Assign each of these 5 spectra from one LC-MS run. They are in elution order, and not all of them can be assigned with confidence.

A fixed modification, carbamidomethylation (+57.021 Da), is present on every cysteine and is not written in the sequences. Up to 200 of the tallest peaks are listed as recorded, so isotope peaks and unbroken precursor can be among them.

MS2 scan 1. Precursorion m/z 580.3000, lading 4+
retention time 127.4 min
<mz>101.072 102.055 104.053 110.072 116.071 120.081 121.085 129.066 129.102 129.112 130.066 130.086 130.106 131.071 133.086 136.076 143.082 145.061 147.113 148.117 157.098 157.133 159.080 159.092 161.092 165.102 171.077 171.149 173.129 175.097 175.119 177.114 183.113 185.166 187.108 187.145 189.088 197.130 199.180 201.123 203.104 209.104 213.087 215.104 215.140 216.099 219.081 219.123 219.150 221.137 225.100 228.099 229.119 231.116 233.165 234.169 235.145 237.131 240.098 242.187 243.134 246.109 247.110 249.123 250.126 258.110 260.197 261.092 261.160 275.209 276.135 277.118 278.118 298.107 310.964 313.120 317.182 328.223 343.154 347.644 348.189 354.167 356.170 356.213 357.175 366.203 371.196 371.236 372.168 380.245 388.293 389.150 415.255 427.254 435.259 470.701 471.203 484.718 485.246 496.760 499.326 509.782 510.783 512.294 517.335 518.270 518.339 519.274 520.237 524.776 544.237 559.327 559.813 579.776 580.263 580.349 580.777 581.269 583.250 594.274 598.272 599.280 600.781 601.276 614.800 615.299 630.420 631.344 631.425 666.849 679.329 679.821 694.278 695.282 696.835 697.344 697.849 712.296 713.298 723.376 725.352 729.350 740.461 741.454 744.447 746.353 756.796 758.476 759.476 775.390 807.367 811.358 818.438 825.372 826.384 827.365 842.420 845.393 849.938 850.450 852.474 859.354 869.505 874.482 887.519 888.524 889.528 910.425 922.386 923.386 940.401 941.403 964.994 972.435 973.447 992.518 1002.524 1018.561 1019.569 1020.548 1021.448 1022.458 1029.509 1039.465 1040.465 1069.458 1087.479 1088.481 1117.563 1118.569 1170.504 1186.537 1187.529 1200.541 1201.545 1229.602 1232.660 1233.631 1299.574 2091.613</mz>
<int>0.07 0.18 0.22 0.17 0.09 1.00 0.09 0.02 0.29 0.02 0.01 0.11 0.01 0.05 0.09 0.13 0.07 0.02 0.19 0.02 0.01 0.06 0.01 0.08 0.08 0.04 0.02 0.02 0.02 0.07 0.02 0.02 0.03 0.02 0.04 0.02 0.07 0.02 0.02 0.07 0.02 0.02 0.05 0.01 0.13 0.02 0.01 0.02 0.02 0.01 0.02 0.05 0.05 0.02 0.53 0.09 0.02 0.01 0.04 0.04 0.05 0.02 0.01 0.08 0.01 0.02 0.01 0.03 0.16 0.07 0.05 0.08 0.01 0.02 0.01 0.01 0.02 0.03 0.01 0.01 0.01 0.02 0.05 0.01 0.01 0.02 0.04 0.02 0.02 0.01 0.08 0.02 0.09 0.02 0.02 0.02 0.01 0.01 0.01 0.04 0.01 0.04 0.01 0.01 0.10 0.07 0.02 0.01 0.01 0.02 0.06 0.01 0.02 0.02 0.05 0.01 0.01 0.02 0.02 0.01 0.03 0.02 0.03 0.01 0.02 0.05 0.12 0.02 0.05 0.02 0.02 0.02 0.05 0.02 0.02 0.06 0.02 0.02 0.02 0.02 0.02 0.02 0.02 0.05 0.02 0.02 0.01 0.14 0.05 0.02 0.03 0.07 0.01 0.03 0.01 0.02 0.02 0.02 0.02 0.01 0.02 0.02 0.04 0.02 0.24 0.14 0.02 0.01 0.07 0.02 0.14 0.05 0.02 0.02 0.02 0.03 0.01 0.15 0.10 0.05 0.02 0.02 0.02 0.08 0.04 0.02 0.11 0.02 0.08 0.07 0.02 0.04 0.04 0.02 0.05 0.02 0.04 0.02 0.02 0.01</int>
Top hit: LFETEHSQLDVMEQLELKK as its M+1 isotope
Chance of being right: 0.90
Alternative assignments: n/a
Peak annotations:
- Imm-F, 120.08
- a2, 233.17
- y1-H2O, 129.10
- y7, 887.52
- Imm-M, 104.05
- y1, 147.11
- Imm-E, 102.06
- Imm-H, 110.07
- b2, 261.16
- y8, 1018.56
- y6, 758.48
- y7 iso1, 888.52
- internal LE-CO, 215.14
- y5, 630.42
- y1-NH3, 130.09
- y4, 517.34
- y8 iso1, 1019.57
- Imm-F iso1, 121.09
- a2 iso1, 234.17
- internal FE, 277.12
- internal FE-CO, 249.12
- y3, 388.29
- y2, 275.21
- internal LD-CO, 201.12
- Imm-Q, 101.07
- internal LE, 243.13
- internal LD, 229.12
- y6 iso1, 759.48
- y5 iso1, 631.43
- y6-NH3, 741.45
- b10 iso1, 1201.55
- internal EQL, 371.20
- internal DV-CO, 187.11
- internal EQ-H2O, 240.10
- y8++, 509.78
- y7-H2O, 869.51
- internal LK, 242.19
- y10, 1232.66
- b10++, 600.78
- internal ME, 261.09
- y4 iso1, 518.34
- internal HS, 225.10
- b10, 1200.54
- internal EQ, 258.11
- b8, 972.44
- y7 iso2, 889.53
- internal VM, 231.12
- b8 iso1, 973.45
- internal MEQ, 389.15
- internal SQ, 216.10
- y1 iso1, 148.12
- y6-H2O, 740.46
- y7-H2O++, 435.26
- internal FE-CO iso1, 250.13
- y4-H2O, 499.33
- internal DV, 215.10
- internal QLD, 357.18

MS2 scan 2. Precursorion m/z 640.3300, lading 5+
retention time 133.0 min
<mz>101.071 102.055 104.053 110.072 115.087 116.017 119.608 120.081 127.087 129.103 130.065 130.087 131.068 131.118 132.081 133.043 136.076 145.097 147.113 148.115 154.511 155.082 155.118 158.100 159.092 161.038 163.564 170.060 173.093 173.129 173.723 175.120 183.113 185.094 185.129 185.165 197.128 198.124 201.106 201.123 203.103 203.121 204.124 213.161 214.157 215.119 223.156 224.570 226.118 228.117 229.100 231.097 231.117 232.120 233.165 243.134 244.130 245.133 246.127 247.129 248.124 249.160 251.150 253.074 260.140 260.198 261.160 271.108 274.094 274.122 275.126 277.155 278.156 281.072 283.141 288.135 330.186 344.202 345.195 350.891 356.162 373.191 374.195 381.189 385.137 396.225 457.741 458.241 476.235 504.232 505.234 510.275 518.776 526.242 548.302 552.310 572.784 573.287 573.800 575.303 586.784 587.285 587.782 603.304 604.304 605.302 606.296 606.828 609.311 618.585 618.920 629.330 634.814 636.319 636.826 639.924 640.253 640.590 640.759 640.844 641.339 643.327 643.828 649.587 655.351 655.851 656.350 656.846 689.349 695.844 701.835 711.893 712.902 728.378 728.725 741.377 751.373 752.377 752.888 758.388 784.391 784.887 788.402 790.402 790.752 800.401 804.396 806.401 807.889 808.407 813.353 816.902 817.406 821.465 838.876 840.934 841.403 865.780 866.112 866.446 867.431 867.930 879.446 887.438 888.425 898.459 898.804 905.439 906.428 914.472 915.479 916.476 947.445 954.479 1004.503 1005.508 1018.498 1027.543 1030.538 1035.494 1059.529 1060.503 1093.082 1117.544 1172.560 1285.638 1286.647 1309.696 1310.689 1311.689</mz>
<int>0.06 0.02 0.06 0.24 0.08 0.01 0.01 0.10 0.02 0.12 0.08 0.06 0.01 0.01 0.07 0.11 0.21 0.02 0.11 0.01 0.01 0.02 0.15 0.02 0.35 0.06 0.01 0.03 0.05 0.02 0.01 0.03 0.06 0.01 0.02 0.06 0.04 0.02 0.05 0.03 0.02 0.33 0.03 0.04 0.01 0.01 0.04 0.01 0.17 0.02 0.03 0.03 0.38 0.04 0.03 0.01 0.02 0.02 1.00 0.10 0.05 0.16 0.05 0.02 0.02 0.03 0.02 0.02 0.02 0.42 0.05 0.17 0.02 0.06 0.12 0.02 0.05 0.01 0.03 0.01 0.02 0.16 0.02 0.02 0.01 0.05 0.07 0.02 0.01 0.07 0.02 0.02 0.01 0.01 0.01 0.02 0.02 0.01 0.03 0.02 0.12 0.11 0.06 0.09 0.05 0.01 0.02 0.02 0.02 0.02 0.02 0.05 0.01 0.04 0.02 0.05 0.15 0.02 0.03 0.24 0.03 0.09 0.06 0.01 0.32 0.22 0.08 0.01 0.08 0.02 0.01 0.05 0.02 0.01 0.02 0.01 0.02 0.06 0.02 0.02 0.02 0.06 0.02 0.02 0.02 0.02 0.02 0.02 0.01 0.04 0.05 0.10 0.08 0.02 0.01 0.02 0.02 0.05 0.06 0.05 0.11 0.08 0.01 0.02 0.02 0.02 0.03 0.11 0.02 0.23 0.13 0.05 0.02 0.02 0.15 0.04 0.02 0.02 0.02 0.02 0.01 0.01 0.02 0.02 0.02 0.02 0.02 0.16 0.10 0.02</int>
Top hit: CIVMVPQWGTHQTVHLPGQLPQHEYLK as its M+1 isotope
Chance of being right: 0.90
Alternative assignments: n/a
Peak annotations:
- a2, 246.13
- b2, 274.12
- internal VM, 231.12
- Imm-W, 159.09
- internal VM-CO, 203.12
- y11++, 655.35
- Imm-H, 110.07
- y7, 914.47
- y11++ iso1, 655.85
- Imm-Y, 136.08
- internal PQ, 226.12
- internal YL, 277.16
- b3, 373.19
- internal YL-CO, 249.16
- y11, 1309.70
- y7 iso1, 915.48
- y1-H2O, 129.10
- internal PGQ, 283.14
- a1, 133.04
- y1, 147.11
- a2 iso1, 247.13
- y11 iso1, 1310.69
- b5, 603.30
- y11++ iso2, 656.35
- b4, 504.23
- y7++, 457.74
- Imm-Q, 101.07
- internal TV-H2O, 183.11
- internal IV-CO, 185.17
- Imm-M, 104.05
- y1-NH3, 130.09
- internal HL, 251.15
- b2 iso1, 275.13
- internal LPGQ, 396.23
- y7 iso2, 916.48
- b5 iso1, 604.30
- internal VMV, 330.19
- y12++, 711.89
- internal VP, 197.13
- internal HL-CO, 223.16
- internal VM iso1, 232.12
- internal IV, 213.16
- a3, 345.20
- internal VM-CO iso1, 204.12
- y2, 260.20
- internal TV, 201.12
- internal PQ-CO, 198.12
- Imm-E, 102.06
- a5, 575.30
- b3 iso1, 374.20
- internal TV-CO, 173.13
- internal PG-CO, 127.09
- y7++ iso1, 458.24
- b10, 1172.56
- internal PG, 155.08
- y11 iso2, 1311.69
- y10++, 606.83
- internal YL iso1, 278.16
- y6-NH3, 800.40
- b4 iso1, 505.23
- y11++ iso3, 656.85
- y19+++, 728.38
- internal IVM, 344.20
- a4, 476.24
- y1 iso1, 148.12

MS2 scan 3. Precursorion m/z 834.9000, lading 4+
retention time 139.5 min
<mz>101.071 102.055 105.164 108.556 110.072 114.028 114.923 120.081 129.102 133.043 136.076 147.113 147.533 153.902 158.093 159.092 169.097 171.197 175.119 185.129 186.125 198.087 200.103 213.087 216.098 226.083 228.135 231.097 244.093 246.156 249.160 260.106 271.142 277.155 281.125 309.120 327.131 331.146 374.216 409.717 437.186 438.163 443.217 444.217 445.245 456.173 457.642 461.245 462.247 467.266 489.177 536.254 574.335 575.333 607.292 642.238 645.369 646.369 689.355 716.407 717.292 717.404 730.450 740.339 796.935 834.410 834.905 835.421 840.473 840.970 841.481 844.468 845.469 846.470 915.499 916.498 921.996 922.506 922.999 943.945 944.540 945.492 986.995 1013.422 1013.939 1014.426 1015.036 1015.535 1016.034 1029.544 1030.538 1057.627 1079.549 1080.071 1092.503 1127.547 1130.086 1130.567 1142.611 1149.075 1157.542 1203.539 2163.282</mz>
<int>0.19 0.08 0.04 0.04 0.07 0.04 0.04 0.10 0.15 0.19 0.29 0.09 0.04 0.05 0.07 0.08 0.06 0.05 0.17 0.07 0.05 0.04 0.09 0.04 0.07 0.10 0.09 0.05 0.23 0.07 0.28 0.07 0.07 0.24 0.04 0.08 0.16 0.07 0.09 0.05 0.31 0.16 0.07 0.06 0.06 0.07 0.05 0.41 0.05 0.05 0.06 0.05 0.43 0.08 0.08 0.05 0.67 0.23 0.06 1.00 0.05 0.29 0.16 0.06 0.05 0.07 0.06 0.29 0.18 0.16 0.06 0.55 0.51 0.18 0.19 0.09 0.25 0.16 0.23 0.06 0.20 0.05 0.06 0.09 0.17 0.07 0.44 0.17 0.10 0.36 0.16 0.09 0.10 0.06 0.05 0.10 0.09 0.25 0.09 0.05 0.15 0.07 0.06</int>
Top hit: IYCVACQELDSDVDKDNPALNAQAALSQAR as its M+1 isotope
Chance of being right: 0.90
Alternative assignments: n/a
Peak annotations:
- y7, 716.41
- y6, 645.37
- y8, 844.47
- y8 iso1, 845.47
- y5, 574.34
- y4, 461.25
- y10, 1029.54
- b3, 437.19
- y7 iso1, 717.40
- Imm-Y, 136.08
- a2, 249.16
- b2, 277.16
- y6 iso1, 646.37
- y9, 915.50
- Imm-C(cam), 133.04
- Imm-Q, 101.07
- y8 iso2, 846.47
- y1, 175.12
- y10 iso1, 1030.54
- internal DNP, 327.13
- internal AQ, 200.10
- y3, 374.22
- y11, 1142.61
- y9 iso1, 916.50
- b17++, 1013.42
- internal LN, 228.14
- Imm-E, 102.06
- b5, 607.29
- y5 iso1, 575.33
- internal SQ, 216.10
- internal CV, 260.11
- internal CVA, 331.15
- internal AL, 185.13
- y1-NH3, 158.09
- internal AQA, 271.14
- y2, 246.16
- internal PA, 169.10
- internal ACQE, 489.18
- b4, 536.25
- y4 iso1, 462.25
- internal SQ-H2O, 198.09

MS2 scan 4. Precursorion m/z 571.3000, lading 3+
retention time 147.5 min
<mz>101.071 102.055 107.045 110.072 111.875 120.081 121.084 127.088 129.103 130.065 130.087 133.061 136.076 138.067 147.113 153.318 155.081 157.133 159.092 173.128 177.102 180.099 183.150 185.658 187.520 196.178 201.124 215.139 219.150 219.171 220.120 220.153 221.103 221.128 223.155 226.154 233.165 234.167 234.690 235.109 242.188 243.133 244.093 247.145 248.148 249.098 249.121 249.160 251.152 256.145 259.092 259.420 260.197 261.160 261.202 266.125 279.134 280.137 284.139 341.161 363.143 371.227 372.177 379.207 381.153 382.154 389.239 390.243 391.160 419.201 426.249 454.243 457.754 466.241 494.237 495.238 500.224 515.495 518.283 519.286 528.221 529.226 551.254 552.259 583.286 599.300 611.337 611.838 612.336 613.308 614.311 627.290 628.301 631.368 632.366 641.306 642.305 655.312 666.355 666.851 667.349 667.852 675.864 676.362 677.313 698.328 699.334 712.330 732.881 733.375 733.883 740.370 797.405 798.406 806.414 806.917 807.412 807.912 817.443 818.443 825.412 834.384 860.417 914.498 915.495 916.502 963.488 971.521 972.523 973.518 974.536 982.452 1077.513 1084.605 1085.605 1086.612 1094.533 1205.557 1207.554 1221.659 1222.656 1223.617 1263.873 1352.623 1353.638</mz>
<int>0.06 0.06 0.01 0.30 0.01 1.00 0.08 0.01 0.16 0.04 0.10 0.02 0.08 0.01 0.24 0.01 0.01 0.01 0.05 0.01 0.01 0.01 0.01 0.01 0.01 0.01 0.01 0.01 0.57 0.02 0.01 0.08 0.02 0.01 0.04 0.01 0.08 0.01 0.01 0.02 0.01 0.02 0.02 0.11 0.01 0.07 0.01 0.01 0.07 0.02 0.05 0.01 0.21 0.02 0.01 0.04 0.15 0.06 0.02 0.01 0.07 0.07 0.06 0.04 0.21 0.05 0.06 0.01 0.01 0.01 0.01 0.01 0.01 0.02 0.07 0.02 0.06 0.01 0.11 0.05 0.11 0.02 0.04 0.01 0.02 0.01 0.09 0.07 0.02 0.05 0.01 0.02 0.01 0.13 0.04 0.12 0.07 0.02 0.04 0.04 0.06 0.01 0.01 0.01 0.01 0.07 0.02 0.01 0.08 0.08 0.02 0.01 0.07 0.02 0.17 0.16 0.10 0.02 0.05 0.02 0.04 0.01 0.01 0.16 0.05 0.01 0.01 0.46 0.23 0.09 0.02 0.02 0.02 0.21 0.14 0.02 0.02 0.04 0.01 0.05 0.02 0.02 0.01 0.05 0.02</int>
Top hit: VFDQHLGPWLEELK as its M+1 isotope
Chance of being right: 0.90
Alternative assignments: n/a
Peak annotations:
- Imm-F, 120.08
- a2, 219.15
- y8, 971.52
- Imm-H, 110.07
- y1, 147.11
- y8 iso1, 972.52
- y9, 1084.61
- y2, 260.20
- internal DQH, 381.15
- y13++, 806.41
- y1-H2O, 129.10
- y13++ iso1, 806.92
- y7, 914.50
- y9 iso1, 1085.61
- y5, 631.37
- y4, 518.28
- b2, 247.15
- internal FDQH, 528.22
- y1-NH3, 130.09
- y13++ iso2, 807.41
- y10++, 611.34
- y8 iso2, 973.52
- Imm-F iso1, 121.08
- a2 iso1, 220.15
- y12++, 732.88
- internal DQHL, 494.24
- internal HL, 251.15
- y3-H2O, 371.23
- y10++ iso1, 611.84
- internal LEE, 372.18
- y11-H2O++ iso2, 667.35
- Imm-Q, 101.07
- Imm-E, 102.06
- y3, 389.24
- y7 iso1, 915.50
- y6, 817.44
- Imm-W, 159.09
- y10, 1221.66
- internal DQH iso1, 382.15
- internal EE, 259.09
- y4 iso1, 519.29
- internal QHL, 379.21
- y11-H2O++, 666.36
- internal QH, 266.13
- y5 iso1, 632.37
- internal HL-CO, 223.16
- y11-H2O++ iso1, 666.85
- y9 iso2, 1086.61
- internal PWLEE, 655.31
- internal DQ, 244.09
- internal LE, 243.13
- internal PW-CO, 256.15
- y13++ iso3, 807.91
- y10 iso1, 1222.66
- b5, 627.29
- internal DQHL iso1, 495.24
- y6 iso1, 818.44
- internal FDQH iso1, 529.23
- internal PW, 284.14
- y10++ iso2, 612.34
- internal LGPW, 454.24
- internal GP, 155.08
- internal FDQ, 391.16
- y2-H2O, 242.19
- b6, 740.37
- y2 iso1, 261.20
- y7 iso2, 916.50
- y11-H2O++ iso3, 667.85
- b2 iso1, 248.15
- y3 iso1, 390.24
- y7++, 457.75
- internal LE-CO, 215.14
- internal GPW, 341.16
- internal GP-CO, 127.09

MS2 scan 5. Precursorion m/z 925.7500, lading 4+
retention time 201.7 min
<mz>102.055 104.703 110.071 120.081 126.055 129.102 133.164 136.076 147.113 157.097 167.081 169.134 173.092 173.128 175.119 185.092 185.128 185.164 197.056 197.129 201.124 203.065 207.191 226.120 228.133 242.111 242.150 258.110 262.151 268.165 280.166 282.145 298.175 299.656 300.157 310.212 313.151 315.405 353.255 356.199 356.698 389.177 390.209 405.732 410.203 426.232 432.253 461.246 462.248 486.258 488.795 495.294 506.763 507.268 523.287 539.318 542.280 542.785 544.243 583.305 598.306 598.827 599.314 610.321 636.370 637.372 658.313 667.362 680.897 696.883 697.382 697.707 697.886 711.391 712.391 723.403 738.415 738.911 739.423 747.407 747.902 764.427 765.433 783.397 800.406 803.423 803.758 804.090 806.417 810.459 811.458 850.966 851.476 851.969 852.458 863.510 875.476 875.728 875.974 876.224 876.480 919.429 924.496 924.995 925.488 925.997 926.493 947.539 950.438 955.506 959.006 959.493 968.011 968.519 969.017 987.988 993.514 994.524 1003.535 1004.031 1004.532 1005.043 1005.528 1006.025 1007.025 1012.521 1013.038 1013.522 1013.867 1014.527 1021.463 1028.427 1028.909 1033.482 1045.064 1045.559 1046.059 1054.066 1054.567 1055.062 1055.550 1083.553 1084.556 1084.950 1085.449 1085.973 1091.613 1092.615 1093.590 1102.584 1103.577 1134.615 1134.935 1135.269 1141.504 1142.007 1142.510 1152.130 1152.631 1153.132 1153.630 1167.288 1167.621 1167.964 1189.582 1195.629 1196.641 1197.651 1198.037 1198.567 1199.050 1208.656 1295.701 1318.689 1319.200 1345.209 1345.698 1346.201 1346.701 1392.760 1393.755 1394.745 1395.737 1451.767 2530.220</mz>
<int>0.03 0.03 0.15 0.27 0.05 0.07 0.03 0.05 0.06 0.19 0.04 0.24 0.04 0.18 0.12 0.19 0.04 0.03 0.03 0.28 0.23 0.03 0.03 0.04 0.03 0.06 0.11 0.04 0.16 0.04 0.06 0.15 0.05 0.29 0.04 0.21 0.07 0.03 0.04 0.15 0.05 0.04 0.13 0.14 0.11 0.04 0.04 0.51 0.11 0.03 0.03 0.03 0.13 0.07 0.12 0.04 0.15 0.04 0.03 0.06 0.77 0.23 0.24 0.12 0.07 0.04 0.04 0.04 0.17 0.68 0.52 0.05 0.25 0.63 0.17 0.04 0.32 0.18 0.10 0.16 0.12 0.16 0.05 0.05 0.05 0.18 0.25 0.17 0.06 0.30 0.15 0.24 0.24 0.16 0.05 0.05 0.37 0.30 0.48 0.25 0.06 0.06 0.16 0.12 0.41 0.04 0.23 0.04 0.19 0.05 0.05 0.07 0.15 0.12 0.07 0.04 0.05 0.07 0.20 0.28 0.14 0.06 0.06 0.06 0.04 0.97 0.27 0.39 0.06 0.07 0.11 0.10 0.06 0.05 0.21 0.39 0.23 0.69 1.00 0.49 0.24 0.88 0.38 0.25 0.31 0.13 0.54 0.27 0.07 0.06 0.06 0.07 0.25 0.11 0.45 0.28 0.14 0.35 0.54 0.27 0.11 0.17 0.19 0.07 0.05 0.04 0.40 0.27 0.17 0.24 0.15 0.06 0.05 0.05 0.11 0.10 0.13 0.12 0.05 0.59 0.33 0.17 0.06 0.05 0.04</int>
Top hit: LSPPSGALLQ(deam)VLDLRDPQFSATPVLASDVIHAQSR
Chance of being right: 0.50
Alternative assignments: LSPPSGALLQVLDLRDPQ(deam)FSATPVLASDVIHAQSR, 0.25; LSPPSGALLQVLDLRDPQFSATPVLASDVIHAQSR as its M+1 isotope, 0.20
Peak annotations for the first candidate:
- y29+++, 1054.57
- y9, 1012.52
- y10, 1083.55
- y5, 598.31
- y13++, 696.88
- y6, 711.39
- y13, 1392.76
- y13++ iso1, 697.38
- y4, 461.25
- y11, 1196.64
- y9 iso1, 1013.52
- y10 iso1, 1084.56
- y13 iso1, 1393.76
- y7, 810.46
- y5++, 299.66
- internal PV, 197.13
- y19-NH3++, 1004.03
- Imm-F, 120.08
- y11 iso1, 1197.65
- y32+++, 1134.94
- y13++ iso2, 697.89
- y22+++ iso1, 803.76
- internal PV-CO, 169.13
- y5 iso1, 599.31
- y11++, 598.83
- b2, 201.12
- internal PVL, 310.21
- y19-H2O++, 1003.54
- y33+++ iso1, 1167.62
- internal SP, 185.09
- internal SP-CO, 157.10
- a2, 173.13
- y22+++, 803.42
- y6 iso1, 712.39
- y22+++ iso2, 804.09
- y33+++, 1167.29
- y14++, 747.41
- y2, 262.15
- y6++, 356.20
- internal SPP, 282.15
- y10++, 542.28
- Imm-H, 110.07
- y7 iso1, 811.46
- y19-NH3++ iso1, 1004.53
- y7++, 405.73
- y3, 390.21
- y9++, 506.76
- internal PPSGAL, 523.29
- y14++ iso1, 747.90
- y1, 175.12
- b7, 610.32
- y32+++ iso1, 1135.27
- internal PPSGA, 410.20
- internal GAL, 242.15
- y24++ iso1, 1319.20
- y4 iso1, 462.25
- y33+++ iso2, 1167.96
- y9 iso2, 1014.53
- internal PSGA, 313.15
- y9++ iso1, 507.27
- y31+++, 1102.58
- b3-H2O, 280.17
- internal PVLASD, 583.31
- internal PSG, 242.11
- y12, 1295.70
- y24++, 1318.69
- y6++ iso1, 356.70
- y26+++, 955.51
- b3, 298.18
- internal PSGALL, 539.32
- internal AL, 185.13
- internal AT, 173.09
- y10++ iso1, 542.79
- y5++ iso1, 300.16
- y22-H2O++, 1195.63
- internal SP-H2O, 167.08
- b8, 723.40
- internal PQ, 226.12
- internal PSGAL, 426.23
- internal SD, 203.07

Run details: The origin of the sample is Homo sapiens. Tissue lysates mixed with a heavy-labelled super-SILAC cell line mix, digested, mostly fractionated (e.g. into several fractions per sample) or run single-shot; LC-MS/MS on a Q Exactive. The sample: strain: MCF7; material: cell line. Proteolytic enzyme: trypsin. Method used for fragmentation: HCD.